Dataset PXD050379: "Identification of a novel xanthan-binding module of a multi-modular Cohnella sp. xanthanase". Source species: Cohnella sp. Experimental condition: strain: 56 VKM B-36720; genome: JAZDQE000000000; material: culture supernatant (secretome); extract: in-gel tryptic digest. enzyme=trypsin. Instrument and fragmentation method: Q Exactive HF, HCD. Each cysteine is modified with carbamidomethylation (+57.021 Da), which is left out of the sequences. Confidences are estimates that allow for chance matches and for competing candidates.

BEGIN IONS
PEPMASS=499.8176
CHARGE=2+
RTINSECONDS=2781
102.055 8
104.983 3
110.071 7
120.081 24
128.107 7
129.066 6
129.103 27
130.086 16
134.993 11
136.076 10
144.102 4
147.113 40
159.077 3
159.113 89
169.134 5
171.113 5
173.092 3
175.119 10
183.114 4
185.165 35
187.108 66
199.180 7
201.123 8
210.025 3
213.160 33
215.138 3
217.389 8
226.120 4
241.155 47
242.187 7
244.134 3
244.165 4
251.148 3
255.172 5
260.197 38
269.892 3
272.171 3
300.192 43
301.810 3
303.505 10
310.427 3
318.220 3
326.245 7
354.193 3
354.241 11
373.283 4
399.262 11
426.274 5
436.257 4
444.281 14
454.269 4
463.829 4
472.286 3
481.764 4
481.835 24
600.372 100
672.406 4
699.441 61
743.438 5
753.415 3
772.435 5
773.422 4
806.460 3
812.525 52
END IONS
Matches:
  SVIVVGPSLK (prob. 0.99)
Explained intensity: 68%
Protein: DNA-directed RNA polymerase subunit beta' (rpoC, A0ABT6T964)
Protein positions: 342-351
Measured neutral mass: 997.621 Da
Fragment ions: 147.113 -> y_1 | 260.197 -> y_2 | 444.281 -> y_4 | 600.372 -> y_6 | 699.441 -> y_7 | 812.525 -> y_8 | 187.108 -> b_2 | 300.192 -> b_3 | 399.262 -> b_4 | 129.103 -> y_1-H2O | 130.086 -> y_1-NH3 | 242.187 -> y_2-H2O | 426.274 -> y_4-H2O | 159.113 -> a_2 | 183.114 -> SL-H2O internal | 185.165 -> VI-CO internal | 201.123 -> SL internal | 213.160 -> VI internal